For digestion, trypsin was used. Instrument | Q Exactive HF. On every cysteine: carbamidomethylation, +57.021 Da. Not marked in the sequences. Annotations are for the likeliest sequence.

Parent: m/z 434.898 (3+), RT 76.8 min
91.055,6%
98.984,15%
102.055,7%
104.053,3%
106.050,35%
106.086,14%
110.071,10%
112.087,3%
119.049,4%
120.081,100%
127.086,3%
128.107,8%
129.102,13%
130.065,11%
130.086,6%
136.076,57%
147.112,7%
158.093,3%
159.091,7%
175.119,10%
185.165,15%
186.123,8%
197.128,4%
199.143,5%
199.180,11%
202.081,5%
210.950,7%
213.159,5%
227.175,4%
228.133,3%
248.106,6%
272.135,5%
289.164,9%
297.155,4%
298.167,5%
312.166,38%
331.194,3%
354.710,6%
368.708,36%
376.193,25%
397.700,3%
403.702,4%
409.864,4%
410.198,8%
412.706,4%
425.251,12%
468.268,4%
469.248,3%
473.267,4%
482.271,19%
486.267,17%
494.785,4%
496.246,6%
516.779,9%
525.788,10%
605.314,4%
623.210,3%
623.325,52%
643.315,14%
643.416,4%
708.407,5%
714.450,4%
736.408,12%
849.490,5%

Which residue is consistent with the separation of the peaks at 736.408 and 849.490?
Delta = 113.082; match: leucine or isoleucine (L/I) (residue mass 113.084).

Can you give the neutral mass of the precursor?
The m/z less the proton mass (1.00728), all multiplied by 3, is 1301.672 Da.

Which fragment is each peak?
* 106.050 = y1
* 186.123 = b3²⁺
* 486.267 = b4
* 623.325 = b5
* 312.166 = b5²⁺
* 736.408 = b6
* 368.708 = b6²⁺
* 849.490 = b7
* 425.251 = b7²⁺
* 482.271 = b8²⁺
* 525.788 = b9²⁺
* 127.086 = b2-NH3²⁺
* 605.314 = b5-H2O
* 473.267 = b8-H2O²⁺
* 516.779 = b9-H2O²⁺
* 199.180 = int IL-CO
* 202.081 = int NS
* 227.175 = int IL
* 228.133 = int LN
* 110.071 = immonium H
* 112.087 = immonium R-NH3
* 120.081 = immonium F

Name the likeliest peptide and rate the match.
  RLTDHILNSFS (secure, 99%)

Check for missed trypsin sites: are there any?
Cleavage did not occur after R1; the total is 1.